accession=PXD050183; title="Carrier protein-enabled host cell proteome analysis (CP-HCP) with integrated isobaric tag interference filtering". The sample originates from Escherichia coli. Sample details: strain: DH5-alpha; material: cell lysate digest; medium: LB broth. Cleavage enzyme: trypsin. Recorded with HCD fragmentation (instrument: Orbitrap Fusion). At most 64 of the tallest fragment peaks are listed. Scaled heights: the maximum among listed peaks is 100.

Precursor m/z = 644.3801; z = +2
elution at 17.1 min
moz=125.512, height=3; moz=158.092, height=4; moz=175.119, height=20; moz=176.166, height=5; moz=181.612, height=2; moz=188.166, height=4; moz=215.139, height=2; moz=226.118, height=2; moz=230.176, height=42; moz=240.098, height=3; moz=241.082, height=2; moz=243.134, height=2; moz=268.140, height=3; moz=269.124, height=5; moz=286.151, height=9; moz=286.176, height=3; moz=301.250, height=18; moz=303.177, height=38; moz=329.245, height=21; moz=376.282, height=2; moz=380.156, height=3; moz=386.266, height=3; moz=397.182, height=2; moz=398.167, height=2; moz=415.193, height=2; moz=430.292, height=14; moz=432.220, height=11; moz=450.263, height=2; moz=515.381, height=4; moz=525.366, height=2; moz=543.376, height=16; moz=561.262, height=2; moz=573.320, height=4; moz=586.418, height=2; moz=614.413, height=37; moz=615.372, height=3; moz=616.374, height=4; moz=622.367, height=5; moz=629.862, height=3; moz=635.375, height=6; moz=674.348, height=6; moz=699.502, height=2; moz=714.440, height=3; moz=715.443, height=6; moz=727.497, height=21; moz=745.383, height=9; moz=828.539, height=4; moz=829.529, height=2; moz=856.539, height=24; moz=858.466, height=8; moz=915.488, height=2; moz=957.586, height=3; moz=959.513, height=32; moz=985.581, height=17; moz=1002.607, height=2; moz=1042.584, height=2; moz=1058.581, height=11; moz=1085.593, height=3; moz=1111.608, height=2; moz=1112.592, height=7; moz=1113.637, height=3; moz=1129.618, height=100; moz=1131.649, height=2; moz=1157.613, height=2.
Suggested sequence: (+229.16)-VTLALEEQR (0.99)
Molecular formula: C53[13C]4H99N14[15N]O18
Share of listed intensity explained: 58%
Bond coverage: 8 of 8
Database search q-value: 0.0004
Protein's organism: Escherichia coli
Precursor neutral mass: 1286.746 Da
Residues whose order the peaks leave open: none
Explained peaks:
158.09  y1-17
175.12  y1
215.14  int. TL
243.13  int. LE
286.15  y2-17
286.18  int. TLA
301.25  a1
303.18  y2
329.25  b1
415.19  y3-17
430.29  b2
432.22  y3
515.38  a3
525.37  b3-18
543.38  b3
561.26  y4
614.41  b4
635.38  prec-18^2
674.35  y5
699.50  a5
727.50  b5
745.38  y6
828.54  a6
856.54  b6
858.47  y7
957.59  a7
959.51  y8
985.58  b7
1113.64  b8